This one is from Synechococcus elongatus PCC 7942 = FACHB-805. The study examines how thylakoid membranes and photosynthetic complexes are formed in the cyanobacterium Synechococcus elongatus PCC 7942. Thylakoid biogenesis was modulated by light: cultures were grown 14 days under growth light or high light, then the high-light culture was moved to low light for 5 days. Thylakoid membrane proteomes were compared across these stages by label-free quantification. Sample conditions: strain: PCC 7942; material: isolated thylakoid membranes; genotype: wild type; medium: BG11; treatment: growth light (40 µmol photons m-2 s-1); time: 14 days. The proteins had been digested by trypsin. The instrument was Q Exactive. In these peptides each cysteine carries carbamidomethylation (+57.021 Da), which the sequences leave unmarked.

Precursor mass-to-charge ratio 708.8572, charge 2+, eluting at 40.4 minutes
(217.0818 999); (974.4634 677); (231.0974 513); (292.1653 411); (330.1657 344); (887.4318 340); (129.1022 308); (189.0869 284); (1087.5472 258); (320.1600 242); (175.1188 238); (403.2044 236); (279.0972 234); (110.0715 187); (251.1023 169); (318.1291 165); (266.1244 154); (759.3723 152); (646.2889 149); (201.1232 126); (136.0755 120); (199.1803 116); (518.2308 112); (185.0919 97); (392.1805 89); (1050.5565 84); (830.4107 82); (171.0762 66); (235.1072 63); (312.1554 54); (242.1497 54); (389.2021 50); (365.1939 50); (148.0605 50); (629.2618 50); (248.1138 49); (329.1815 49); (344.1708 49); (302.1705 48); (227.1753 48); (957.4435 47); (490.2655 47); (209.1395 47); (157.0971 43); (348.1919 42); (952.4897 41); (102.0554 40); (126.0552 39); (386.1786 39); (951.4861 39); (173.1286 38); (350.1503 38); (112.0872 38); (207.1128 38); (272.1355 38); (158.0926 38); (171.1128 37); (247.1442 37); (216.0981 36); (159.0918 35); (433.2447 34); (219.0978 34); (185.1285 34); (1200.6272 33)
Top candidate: SEILSGALQDNNR
Estimated confidence: confident, 99%
Alternatives: -
Modifications: none
Molecular formula: C57H97N19O23
Precursor mass error: -0.4 ppm
Share of listed intensity explained: 56%
Cleavages seen: 10 of 12
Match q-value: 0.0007
Measured neutral mass: 1415.700 Da
Termini: one end was not made by the enzyme
Annotation: imm. E 102.0554; imm. R-NH3 112.0872; y1-NH3 158.0926; int(LS-CO) 173.1286; y1 175.1188; int(AL) 185.1285; a2 189.0869; int(IL-CO) 199.1803; int(LS) 201.1232; int(SGA) 216.0981; b2 217.0818; int(IL) 227.1753; int(LQ) 242.1497; y2-NH3 272.1355; a3 302.1705; b3-H2O 312.1554; int(LSGA) 329.1815; b3 330.1657; y3-NH3 386.1786; y3 403.2044; y4 518.2308; y5-NH3 629.2618; y5 646.2889; y6 759.3723; y7 830.4107; y8 887.4318; y9-NH3 957.4435; y9 974.4634; y10 1087.5472; y11 1200.6272